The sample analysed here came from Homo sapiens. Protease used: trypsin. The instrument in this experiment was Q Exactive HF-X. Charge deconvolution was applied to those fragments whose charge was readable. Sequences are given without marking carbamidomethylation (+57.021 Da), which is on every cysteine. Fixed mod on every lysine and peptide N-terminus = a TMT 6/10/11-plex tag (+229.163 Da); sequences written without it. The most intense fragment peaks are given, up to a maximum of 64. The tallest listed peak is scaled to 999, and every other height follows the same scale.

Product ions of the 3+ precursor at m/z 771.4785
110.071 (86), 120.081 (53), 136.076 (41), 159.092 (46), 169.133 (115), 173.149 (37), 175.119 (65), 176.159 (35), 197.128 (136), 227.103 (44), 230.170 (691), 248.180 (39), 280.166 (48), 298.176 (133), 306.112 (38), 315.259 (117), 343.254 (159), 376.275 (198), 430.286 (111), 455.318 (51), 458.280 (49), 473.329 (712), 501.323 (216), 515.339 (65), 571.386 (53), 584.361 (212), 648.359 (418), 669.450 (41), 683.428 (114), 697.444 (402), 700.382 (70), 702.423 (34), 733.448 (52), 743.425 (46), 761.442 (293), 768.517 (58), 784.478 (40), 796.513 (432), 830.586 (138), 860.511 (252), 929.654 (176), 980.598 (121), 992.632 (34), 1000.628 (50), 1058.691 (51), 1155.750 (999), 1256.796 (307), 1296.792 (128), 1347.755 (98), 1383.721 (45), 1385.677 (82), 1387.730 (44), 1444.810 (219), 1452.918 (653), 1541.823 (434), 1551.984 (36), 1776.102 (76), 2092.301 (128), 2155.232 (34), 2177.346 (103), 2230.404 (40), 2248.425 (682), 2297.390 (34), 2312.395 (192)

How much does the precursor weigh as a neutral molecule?
M = (m/z − 1.00728) × 3 = 2311.414 Da.

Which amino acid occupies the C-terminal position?
Lysine (K)

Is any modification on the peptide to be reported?
Yes, this peptide carries oxidation on M4.

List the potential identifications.
LSAM[Oxidation]LVPVTPEVKPK
Estimated confidence: 99%
Lower-ranked matches: none

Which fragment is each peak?
1155.75 = y_6, 473.33 = y_2, 230.17 = whole tag, 1452.92 = y_9, 796.51 = b_6-64, 648.36 = b_4, 697.44 = b_5-64, 1256.80 = y_7, 761.44 = b_5, 860.51 = b_6, 501.32 = b_3, 584.36 = b_4-64, 376.28 = y_1, 929.65 = y_4, 343.25 = b_1, 830.59 = y_3, 197.13 = internal VP, 298.18 = internal PVT, 315.26 = a_1, 169.13 = internal VP-28, 683.43 = internal PEVK, 430.29 = b_2, 1776.10 = b_13-64, 733.45 = a_5, 1058.69 = y_5, 455.32 = y_2-18, 280.17 = internal PVT-18, 743.43 = b_5-18, 227.10 = internal PE, 306.11 = internal SAM[Oxidation], 1551.98 = y_10, 992.63 = b_8-64

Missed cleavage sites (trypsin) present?
No missed cleavages.